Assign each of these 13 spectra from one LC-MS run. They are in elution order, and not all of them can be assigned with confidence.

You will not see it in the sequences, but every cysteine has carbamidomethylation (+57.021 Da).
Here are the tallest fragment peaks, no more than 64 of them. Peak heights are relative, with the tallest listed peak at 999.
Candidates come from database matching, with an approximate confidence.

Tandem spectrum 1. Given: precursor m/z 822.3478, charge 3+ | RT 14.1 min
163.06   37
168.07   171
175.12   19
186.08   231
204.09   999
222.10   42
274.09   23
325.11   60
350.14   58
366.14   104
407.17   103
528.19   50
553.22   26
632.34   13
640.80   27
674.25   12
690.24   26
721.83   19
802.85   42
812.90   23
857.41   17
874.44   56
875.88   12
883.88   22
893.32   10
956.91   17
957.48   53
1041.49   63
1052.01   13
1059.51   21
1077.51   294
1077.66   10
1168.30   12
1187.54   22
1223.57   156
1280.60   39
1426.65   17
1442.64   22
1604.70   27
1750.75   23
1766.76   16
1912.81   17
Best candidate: NQTNLER, glycosylated (about 1591 Da of glycan, composition uncertain), high
Explained peaks:
mz,ion
204.09,HexNAc
1077.51,Y1
186.08,HexNAc-H2O
168.07,HexNAc-2H2O
1223.57,Y1+Fuc
366.14,HexHexNAc
874.44,Y0
528.19,Hex2HexNAc
802.85,Y4++
1280.60,Y2
1604.70,Y4
640.80,Y2++
1442.64,Y3
883.88,Y5++
175.12,y1
721.83,Y3++
1426.65,Y2+Fuc
1766.76,Y5
632.34,y5

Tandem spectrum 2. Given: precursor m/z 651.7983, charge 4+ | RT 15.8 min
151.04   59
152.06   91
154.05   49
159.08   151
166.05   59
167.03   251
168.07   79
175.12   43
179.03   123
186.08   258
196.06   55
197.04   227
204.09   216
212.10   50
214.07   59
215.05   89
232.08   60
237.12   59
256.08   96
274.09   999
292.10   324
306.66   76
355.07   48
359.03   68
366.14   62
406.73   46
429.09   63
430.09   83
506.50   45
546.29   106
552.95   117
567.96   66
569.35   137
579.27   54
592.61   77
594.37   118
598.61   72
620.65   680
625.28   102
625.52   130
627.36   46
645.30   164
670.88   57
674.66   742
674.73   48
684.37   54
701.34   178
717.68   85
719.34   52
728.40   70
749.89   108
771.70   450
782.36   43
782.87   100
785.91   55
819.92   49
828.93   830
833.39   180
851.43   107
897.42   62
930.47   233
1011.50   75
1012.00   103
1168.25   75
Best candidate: no peptide assigned

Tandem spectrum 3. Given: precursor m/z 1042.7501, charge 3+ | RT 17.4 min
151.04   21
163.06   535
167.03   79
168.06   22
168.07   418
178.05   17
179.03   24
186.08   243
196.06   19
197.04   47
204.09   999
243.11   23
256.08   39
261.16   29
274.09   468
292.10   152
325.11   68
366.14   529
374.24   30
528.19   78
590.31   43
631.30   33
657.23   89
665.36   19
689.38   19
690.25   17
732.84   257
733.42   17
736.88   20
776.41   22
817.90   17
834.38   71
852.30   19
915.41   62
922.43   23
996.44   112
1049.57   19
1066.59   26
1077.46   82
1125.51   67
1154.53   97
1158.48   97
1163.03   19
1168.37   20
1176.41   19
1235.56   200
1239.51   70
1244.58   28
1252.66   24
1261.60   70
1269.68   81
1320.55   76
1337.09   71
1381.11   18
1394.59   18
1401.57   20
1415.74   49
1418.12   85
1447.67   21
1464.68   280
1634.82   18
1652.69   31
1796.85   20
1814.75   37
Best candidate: NQNESVSEIGGK with an N-glycan of about 1865 Da, composition not settled, high
Explained peaks:
mz,ion
204.09,HexNAc
366.14,HexHexNAc
168.07,HexNAc-2H2O
1464.68,Y1
732.84,Y1++
186.08,HexNAc-H2O
996.44,Y4++
1077.46,Y5++
528.19,Hex2HexNAc
834.38,Y2++
1261.60,Y0
915.41,Y3++
590.31,y6
631.30,Y0++
374.24,y4
261.16,y3
243.11,b2
776.41,y8
689.38,y7

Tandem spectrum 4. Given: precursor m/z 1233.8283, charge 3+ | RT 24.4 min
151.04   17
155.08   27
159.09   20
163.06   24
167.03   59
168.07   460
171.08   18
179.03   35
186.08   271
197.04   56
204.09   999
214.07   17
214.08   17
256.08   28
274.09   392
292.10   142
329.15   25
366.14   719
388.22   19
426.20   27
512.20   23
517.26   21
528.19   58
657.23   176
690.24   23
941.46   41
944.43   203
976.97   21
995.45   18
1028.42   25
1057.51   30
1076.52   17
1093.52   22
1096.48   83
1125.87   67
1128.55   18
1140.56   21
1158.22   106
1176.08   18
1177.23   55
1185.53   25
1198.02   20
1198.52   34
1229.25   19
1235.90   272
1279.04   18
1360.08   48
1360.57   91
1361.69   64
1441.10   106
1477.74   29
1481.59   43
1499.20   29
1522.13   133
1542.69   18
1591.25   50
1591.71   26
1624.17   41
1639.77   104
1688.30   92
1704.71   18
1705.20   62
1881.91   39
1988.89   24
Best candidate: WNNTGCQALPSQDEGPSK with an N-glycan of about 1711 Da, composition not settled, high
Explained peaks:
mz,ion
204.09,HexNAc
366.14,HexHexNAc
168.07,HexNAc-2H2O
274.09,NeuAc-H2O
186.08,HexNAc-H2O
944.43,y9
657.23,HexHexNAcNeuAc
292.10,NeuAc
1441.10,Y5++
1360.57,Y4++ iso1
1096.48,Y1++
528.19,Hex2HexNAc
1360.08,Y4++
1198.52,Y2++ iso1
1057.51,y10
155.08,GP internal
1028.42,b9-NH3
1988.89,Y0
517.26,y5
159.09,immonium W
1198.02,Y2++
388.22,y4
1279.04,Y3++
1128.55,y11

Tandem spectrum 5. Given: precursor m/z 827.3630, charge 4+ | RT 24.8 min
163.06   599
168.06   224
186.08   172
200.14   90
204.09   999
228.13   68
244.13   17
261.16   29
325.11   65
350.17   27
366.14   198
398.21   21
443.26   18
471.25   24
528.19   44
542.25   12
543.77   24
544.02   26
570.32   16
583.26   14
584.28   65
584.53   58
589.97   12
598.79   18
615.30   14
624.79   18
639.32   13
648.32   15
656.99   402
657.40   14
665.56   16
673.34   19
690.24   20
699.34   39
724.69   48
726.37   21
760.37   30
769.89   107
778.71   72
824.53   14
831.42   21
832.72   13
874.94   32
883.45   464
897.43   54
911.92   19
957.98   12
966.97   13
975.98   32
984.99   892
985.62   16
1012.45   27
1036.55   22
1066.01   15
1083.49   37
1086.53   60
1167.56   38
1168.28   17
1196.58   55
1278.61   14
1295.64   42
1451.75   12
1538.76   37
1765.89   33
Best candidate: N[Glycan:HexNAc2Hex7]ISGVVLADHSGAFHNK, high
Explained peaks:
mz,ion
204.09,HexNAc
984.99,Y1++
883.45,Y0++
656.99,Y1+++
168.06,HexNAc-2H2O
366.14,HexHexNAc
186.08,HexNAc-H2O
769.89,y15++
200.14,a2
778.71,Y3+++
228.13,b2
584.28,Y3++++
1086.53,Y2++
584.53,Y3++++ iso1
1196.58,y11
897.43,y8
724.69,Y2+++
528.19,Hex2HexNAc
1295.64,y12
1167.56,Y3++
1083.49,y10
1538.76,y15
1765.89,Y0
760.37,y7
261.16,y2
1012.45,y9
544.02,Y2++++ iso1
543.77,Y2++++
471.25,b5
726.37,y14++
398.21,y3
673.34,y6
598.79,y11++
443.26,a5
624.79,Y4++++
244.13,y2-NH3
570.32,b6
648.32,y12++
1278.61,y12-NH3
832.72,Y4+++
639.32,y12-H2O++
542.25,y10++

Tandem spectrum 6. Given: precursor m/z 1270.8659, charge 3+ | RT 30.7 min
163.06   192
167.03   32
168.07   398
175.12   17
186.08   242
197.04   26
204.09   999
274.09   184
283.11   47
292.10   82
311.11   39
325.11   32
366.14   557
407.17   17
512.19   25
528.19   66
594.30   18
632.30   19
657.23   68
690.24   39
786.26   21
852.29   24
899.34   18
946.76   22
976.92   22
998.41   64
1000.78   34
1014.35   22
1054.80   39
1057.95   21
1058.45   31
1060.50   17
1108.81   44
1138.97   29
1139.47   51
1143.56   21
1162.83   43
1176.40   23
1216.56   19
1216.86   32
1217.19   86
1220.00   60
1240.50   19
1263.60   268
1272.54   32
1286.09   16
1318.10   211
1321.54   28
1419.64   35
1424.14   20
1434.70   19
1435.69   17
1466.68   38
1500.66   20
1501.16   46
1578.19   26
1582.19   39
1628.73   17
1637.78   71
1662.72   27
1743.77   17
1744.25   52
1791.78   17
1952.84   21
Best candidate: M[Oxidation]YSEGSDIVPQSNETALHYFK with an N-glycan of about 1378 Da, composition not settled, high
Explained peaks:
mz,ion
204.09,HexNAc
366.14,HexHexNAc
168.07,HexNAc-2H2O
186.08,HexNAc-H2O
1318.10,Y1++
528.19,Hex2HexNAc
998.41,b9
283.11,a2
1501.16,Y3++ iso1
1108.81,Y5+++
311.11,b2
1054.80,Y4+++
1419.64,Y2++
1000.78,Y3+++
1662.72,Y5++
946.76,Y2+++
786.26,b7
1500.66,Y3++
1216.56,Y0++
1434.70,y12
899.34,b8
594.30,y4

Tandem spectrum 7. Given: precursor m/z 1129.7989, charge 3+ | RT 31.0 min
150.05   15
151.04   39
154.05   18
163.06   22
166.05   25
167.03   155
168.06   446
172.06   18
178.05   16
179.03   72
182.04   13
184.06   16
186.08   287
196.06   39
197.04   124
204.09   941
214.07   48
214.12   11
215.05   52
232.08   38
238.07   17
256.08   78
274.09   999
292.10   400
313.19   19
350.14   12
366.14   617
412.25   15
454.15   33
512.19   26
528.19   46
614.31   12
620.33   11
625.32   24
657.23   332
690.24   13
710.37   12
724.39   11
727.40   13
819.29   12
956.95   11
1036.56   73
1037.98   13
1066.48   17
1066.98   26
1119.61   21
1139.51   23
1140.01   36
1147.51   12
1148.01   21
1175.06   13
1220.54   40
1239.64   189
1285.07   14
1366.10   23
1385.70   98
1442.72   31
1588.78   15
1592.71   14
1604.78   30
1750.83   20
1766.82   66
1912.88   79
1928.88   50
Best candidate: VVN[Glycan:HexNAc4Hex5Fuc1NeuAc2]VSDLYK, high
Explained peaks:
mz,ion
274.09,NeuAc-H2O
204.09,HexNAc
366.14,HexHexNAc
168.06,HexNAc-2H2O
292.10,NeuAc
657.23,HexHexNAcNeuAc
186.08,HexNAc-H2O
1239.64,Y1
1385.70,Y1+Fuc
1036.56,Y0
1766.82,Y4
1928.88,Y5
528.19,Hex2HexNAc
1442.72,Y2
1604.78,Y3
512.19,HexHexNAcFuc
625.32,y5
313.19,b3
1588.78,Y2+Fuc
412.25,b4
727.40,b7
614.31,b6
710.37,b7-NH3
724.39,y6
214.12,VN internal
620.33,Y1++

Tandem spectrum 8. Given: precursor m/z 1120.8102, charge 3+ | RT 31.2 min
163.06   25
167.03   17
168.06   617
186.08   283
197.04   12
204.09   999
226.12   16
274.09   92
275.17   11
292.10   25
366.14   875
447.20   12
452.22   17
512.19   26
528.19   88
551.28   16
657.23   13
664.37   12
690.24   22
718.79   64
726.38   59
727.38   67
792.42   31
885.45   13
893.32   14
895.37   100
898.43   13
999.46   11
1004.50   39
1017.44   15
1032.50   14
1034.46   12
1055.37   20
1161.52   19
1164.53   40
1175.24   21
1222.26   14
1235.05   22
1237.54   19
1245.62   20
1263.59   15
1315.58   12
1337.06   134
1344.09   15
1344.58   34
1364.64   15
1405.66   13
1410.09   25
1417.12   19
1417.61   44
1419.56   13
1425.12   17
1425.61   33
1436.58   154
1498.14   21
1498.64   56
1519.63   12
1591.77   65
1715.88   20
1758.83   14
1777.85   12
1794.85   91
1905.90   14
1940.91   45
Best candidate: NLTVCPDGALFEQK carrying about 1769 Da of N-glycan of unsettled composition, high
Explained peaks:
mz,ion
204.09,HexNAc
366.14,HexHexNAc
168.06,HexNAc-2H2O
186.08,HexNAc-H2O
1794.85,Y1
528.19,Hex2HexNAc
1591.77,Y0
1940.91,Y1+Fuc
1164.53,y10
1004.50,y9
792.42,y7
512.19,HexHexNAcFuc
1161.52,Y4++
551.28,y4
1364.64,y12
1263.59,y11
664.37,y5
999.46,Y2++
275.17,y2

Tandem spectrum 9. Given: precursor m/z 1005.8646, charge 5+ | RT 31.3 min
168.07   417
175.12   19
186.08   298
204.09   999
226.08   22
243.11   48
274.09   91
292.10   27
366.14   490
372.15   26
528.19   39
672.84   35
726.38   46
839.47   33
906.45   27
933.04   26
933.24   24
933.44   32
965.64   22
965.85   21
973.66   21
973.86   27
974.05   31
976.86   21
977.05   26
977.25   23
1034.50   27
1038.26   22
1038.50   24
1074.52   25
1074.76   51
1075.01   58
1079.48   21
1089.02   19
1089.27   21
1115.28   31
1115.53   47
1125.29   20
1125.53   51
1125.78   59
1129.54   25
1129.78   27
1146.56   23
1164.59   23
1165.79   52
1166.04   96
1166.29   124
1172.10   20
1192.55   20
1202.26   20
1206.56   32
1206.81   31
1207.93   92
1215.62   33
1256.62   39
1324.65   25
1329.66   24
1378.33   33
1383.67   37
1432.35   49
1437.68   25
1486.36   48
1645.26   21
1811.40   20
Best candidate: NQELEDNVHISPNGSIITIVGTRPSNHGTYR with an N-glycan of about 1607 Da, composition not settled, high
Explained peaks:
mz,ion
204.09,HexNAc
366.14,HexHexNAc
168.07,HexNAc-2H2O
186.08,HexNAc-H2O
1207.93,Y1+++
243.11,b2
1256.62,Y1+Fuc+++
528.19,Hex2HexNAc
1383.67,Y4+++
672.84,y12++
372.15,b3
1437.68,Y5+++
226.08,b2-NH3
1079.48,b9
1811.40,Y1++
1192.55,b10
175.12,y1

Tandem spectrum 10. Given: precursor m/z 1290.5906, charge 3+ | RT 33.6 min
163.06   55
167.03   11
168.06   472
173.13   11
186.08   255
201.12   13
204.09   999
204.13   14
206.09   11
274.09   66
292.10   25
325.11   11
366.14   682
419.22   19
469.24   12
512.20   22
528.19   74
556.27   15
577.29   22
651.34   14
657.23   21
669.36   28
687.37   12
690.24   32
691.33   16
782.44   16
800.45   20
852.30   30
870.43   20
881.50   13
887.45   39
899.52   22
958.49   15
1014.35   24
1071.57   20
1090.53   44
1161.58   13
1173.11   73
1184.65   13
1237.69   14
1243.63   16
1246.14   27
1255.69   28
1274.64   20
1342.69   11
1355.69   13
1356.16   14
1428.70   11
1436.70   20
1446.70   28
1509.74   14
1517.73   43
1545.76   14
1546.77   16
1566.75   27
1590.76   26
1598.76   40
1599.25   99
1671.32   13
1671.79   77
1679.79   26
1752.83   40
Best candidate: SLTQGSLIVGDLAPVNGTSQGK carrying about 1728 Da of N-glycan of unsettled composition, high
Explained peaks:
mz,ion
204.09,HexNAc
366.14,HexHexNAc
168.06,HexNAc-2H2O
186.08,HexNAc-H2O
528.19,Hex2HexNAc
1173.11,Y1++
1517.73,Y5++
887.45,y9
669.36,b7-H2O
1255.69,b13
1246.14,Y1+Fuc++
899.52,b9
577.29,y6
512.20,HexHexNAcFuc
800.45,b8
1274.64,Y2++
1436.70,Y4++
870.43,y9-NH3
1071.57,b11
419.22,y4
782.44,b8-H2O
1243.63,y13
691.33,y7
958.49,y10
556.27,b6-H2O
204.13,y2
1355.69,Y3++
1184.65,b12
881.50,b9-H2O
201.12,b2
687.37,b7
469.24,b5-H2O
1342.69,y14
173.13,a2

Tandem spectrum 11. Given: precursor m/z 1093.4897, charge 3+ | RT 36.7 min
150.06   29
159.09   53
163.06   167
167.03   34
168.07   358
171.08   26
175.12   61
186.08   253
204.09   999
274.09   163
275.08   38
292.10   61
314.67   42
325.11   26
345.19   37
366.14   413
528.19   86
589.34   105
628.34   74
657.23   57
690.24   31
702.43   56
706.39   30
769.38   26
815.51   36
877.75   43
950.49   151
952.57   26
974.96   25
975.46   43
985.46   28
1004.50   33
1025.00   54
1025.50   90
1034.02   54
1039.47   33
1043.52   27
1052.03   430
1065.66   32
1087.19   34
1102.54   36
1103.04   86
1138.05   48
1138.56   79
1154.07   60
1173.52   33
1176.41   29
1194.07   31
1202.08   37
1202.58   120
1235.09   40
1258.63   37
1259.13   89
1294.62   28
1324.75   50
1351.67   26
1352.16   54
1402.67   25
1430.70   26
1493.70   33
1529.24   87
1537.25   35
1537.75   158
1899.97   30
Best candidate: NCTSISGDLHILPVAFR carrying about 1378 Da of N-glycan of unsettled composition, high
Explained peaks:
mz,ion
204.09,HexNAc
1052.03,Y1++
366.14,HexHexNAc
168.07,HexNAc-2H2O
186.08,HexNAc-H2O
950.49,Y0++
589.34,y5
528.19,Hex2HexNAc
175.12,y1
702.43,y6
1324.75,y12
275.08,b2
815.51,y7
1065.66,y9
1899.97,Y0
1294.62,b12-NH3
769.38,Y2+++
952.57,y8

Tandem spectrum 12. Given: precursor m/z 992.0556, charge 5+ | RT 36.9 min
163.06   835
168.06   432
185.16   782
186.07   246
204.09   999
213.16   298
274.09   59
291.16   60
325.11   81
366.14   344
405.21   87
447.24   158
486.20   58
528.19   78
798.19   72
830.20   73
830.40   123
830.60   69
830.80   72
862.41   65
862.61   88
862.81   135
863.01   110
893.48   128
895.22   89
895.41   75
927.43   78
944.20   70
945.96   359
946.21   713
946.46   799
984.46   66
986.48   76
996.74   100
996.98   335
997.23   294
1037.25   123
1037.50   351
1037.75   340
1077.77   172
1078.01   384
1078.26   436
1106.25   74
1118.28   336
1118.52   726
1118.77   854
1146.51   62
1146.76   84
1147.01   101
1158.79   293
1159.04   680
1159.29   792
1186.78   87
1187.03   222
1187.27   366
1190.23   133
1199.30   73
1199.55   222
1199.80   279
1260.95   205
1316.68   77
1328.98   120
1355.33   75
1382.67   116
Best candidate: unknown

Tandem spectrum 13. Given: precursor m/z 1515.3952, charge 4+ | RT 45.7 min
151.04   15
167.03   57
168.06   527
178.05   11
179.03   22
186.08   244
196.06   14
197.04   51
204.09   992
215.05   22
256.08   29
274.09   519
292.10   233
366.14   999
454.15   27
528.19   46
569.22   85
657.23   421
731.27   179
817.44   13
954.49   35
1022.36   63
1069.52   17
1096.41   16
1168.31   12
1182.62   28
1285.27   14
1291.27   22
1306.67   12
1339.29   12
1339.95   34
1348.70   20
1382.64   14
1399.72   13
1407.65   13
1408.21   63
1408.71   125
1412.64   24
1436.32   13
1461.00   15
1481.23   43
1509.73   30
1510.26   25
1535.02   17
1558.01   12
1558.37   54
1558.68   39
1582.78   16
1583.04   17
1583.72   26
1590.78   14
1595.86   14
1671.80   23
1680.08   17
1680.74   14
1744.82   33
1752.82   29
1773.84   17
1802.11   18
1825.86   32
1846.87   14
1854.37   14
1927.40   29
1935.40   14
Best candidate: unknown

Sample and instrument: Digest: trypsin. Tandem mass spectra were obtained by HCD.